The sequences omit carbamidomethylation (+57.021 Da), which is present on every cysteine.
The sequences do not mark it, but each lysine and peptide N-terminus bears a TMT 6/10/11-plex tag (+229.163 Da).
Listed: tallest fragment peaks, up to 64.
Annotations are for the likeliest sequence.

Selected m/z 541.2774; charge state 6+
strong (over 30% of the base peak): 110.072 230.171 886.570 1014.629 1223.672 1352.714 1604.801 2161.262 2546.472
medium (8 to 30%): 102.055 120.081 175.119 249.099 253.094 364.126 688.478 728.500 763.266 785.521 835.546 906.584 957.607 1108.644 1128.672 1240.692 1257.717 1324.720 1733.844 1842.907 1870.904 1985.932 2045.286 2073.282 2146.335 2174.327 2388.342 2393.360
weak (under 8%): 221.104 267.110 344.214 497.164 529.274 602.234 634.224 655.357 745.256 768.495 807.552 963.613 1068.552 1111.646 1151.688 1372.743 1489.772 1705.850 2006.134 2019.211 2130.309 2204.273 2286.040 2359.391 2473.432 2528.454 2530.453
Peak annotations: 175.119 is y1 | 728.500 is y4 | 785.521 is y5 | 886.570 is y6 | 957.607 is y7 | 1014.629 is y8 | 1128.672 is y9 | 1257.717 is y10 | 1372.743 is y11 | 688.478 is b2 | 835.546 is b3 | 906.584 is b4 | 1108.644 is b6 | 1223.672 is b7 | 1352.714 is b8 | 1489.772 is b9 | 1604.801 is b10 | 1733.844 is b11 | 1870.904 is b12 | 1985.932 is b13 | 2286.040 is b16 | 768.495 is y5-NH3 | 1111.646 is y9-NH3 | 1240.692 is y10-NH3 | 807.552 is a3 | 1324.720 is a8 | 1705.850 is a11 | 1842.907 is a12 | 249.099 is internal EH-H2O | 253.094 is internal HD | 267.110 is internal EH | 497.164 is internal DDEH | 102.055 is E immonium | 110.072 is H immonium | 120.081 is F immonium | 230.171 is tag ion
Rank 1: TKFASDDEHDEHDENGATGPVKR, probability 0.99
Mods: only the fixed ones | Matched intensity: 65% | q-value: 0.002

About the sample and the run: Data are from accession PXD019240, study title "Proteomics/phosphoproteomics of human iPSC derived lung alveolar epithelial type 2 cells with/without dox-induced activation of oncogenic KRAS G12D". The biological source of the sample is Homo sapiens. The peptides result from digestion with trypsin. Instrument = Q Exactive HF-X. Charge deconvolution was applied to those fragments whose charge was readable.